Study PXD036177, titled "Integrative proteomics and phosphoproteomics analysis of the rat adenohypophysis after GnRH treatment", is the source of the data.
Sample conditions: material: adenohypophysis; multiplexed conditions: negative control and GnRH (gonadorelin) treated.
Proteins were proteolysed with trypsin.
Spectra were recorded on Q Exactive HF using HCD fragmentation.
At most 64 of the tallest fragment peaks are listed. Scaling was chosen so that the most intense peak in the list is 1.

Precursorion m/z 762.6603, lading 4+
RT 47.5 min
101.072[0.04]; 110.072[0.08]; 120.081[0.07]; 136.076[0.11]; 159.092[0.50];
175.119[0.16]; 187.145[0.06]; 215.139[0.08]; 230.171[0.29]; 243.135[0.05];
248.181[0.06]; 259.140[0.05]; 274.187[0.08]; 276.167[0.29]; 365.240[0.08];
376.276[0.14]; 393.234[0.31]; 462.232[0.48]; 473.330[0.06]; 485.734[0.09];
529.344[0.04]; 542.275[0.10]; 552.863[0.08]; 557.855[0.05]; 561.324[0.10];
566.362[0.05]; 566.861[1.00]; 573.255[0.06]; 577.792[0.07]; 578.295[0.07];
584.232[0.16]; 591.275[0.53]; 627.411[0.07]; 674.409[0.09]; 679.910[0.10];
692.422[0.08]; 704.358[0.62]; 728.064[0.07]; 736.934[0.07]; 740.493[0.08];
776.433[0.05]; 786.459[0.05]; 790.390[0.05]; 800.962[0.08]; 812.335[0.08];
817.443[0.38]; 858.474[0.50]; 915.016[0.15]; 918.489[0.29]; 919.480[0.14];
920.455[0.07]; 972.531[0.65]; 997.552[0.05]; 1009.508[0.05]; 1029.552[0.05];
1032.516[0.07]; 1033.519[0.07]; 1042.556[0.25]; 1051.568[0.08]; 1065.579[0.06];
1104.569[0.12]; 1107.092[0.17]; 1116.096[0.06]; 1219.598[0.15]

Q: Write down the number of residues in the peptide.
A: 22 residues long.

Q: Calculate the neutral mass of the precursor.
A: 3046.612 Da, i.e. (m/z − 1.00728) × 4.

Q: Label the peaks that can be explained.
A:
y1 +R	175.119
y2 +T	276.167
y4 +GE	462.232
y5 +E	591.275
y6 +L	704.358
y7 +L	817.443
y8 +T	918.489
y9 +W	1104.569
y10 +D	1219.598
b1 +[+229.1629]-Y	393.234
b3 +PA	561.324
b4 +L	674.409
b6++ +TK[+229.1629]	566.861
b8++ +PE	679.910
b9++ +N	736.934
b10++ +Q	800.962
b11++ +D	858.474
b12++ +I	915.016
b13++ +D	972.531
b14++ +W	1065.579
b15++ +T	1116.096
y2-NH3	259.140
b6-H2O++	557.855
b15-H2O++	1107.092
a1	365.240
internal-LT-CO	187.145
internal-LT	215.139
internal-LE	243.135
internal-PENQD	584.232
internal-PALTK[+229.1629]	740.493
imm(Q)	101.072
imm(Y)	136.076
imm(W)	159.092
whole tag	230.171

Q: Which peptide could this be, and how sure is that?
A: [+229.1629]-YPALTK[+229.1629]PENQDIDWTLLEGETR (high)

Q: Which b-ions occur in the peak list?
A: b1, b3, b4, b6, b8, b9, b10, b11, b12, b13, b14 and b15.